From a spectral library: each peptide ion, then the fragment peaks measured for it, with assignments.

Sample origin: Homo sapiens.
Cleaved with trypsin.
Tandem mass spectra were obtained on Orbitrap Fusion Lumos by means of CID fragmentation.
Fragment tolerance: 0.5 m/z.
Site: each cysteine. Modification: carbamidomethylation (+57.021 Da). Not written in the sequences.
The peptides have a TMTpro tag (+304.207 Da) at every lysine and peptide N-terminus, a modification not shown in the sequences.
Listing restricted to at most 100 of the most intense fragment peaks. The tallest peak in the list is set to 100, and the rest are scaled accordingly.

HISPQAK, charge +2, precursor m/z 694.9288
230.14,5;
264.11,14;
265.12,32;
292.14,14;
293.14,39;
297.14,8;
305.18,8;
324.16,5;
325.17,8;
367.14,20;
368.13,20;
369.15,12;
385.19,18;
386.18,11;
403.19,7;
414.20,14 a1;
418.27,7;
421.21,12;
442.22,58 b1;
443.20,9 b1 13C;
451.27,35 y1;
452.26,8 y1 13C;
502.26,6;
520.24,17;
522.27,16 y2;
527.28,11 a2;
555.28,61 b2;
556.27,14 b2 13C;
562.28,4;
572.30,8;
573.28,8;
579.24,5;
580.22,6;
612.27,7;
614.29,4 a3;
624.25,12 b3-18;
633.34,5 y3-17;
635.23,5;
641.77,7;
642.30,70 b3;
643.29,19 b3 13C;
644.20,5;
647.32,7;
648.32,11;
649.27,5;
650.32,7 y3;
651.32,14;
652.31,18;
653.33,8;
659.20,4;
662.23,6;
662.73,9;
663.25,7;
665.34,11;
666.29,7;
672.80,5;
673.36,10;
673.87,8;
674.28,7;
674.78,6;
676.31,32;
677.28,45;
678.30,19;
679.88,5;
680.33,5;
683.49,5;
685.79,17 parent-18(2+);
686.30,19;
686.80,6;
747.36,96 y4;
747.91,5;
748.35,29;
749.38,6;
779.29,6;
834.37,91 y5;
835.37,36 y5 13C;
836.33,7;
867.37,6 b5;
868.36,5 b5 13C;
938.39,15 b6;
939.39,6 b6 13C;
947.43,42 y6;
948.39,20 y6 13C;
949.46,5;
973.34,12;
1084.49,8;
1159.45,14;
1160.49,8;
1161.51,5;
1216.46,5;
1217.52,5;
1228.46,6;
1229.50,8;
1230.51,14;
1231.48,16;
1232.55,20;
1233.53,60;
1234.49,100;
1235.50,54;
1236.51,16
Confidence: confident, 99%

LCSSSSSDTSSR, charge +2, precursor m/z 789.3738
305.13,5;
388.16,6;
390.30,7 a1;
406.19,4;
418.23,21 b1;
432.13,4 y4-18;
433.12,3;
450.17,40 y4;
451.24,34;
452.17,5;
522.24,26;
523.30,4;
530.21,4;
548.25,22;
560.28,8 b2-18;
565.22,4 y5;
578.25,8 b2;
587.36,3;
612.21,4;
615.31,6;
632.34,4;
633.32,7;
635.36,6;
665.36,5 b3;
691.33,8;
692.36,8;
716.15,3;
716.97,9;
725.28,8;
726.27,9;
727.22,4;
728.29,5;
729.28,10;
730.32,9;
732.56,4;
735.51,5;
736.49,9;
737.56,14;
738.38,5;
739.64,14;
740.50,19;
741.55,17;
743.63,6;
744.40,10;
745.40,15;
746.36,46;
747.36,22;
749.44,5;
750.22,4;
752.29,7 b4;
753.45,8;
754.35,11;
755.31,9;
756.48,17;
757.59,32;
758.44,22;
759.40,9;
760.39,4;
761.27,9;
762.41,9;
763.36,4;
765.71,4;
767.51,18;
768.46,12;
769.25,4;
771.35,57;
772.31,100;
773.31,44;
774.42,12;
780.34,36 parent-18(2+);
781.40,13;
839.30,5 b5;
913.25,5 y9;
926.27,3 b6;
1000.24,12 y10;
1001.24,4 y10 13C;
1031.28,3;
1127.29,3;
1128.32,50 b8;
1129.31,26 b8 13C;
1130.32,10;
1143.26,6 y11-17;
1160.24,29 y11;
1161.22,12 y11 13C;
1162.31,4;
1229.38,4 b9;
1273.27,4;
1348.44,5;
1402.33,4;
1403.39,3;
1405.36,4;
1417.37,14;
1418.40,18;
1419.38,18;
1420.39,29;
1421.39,28;
1422.40,35;
1423.37,33;
1424.40,15;
1425.38,4
Confidence: confident, 99%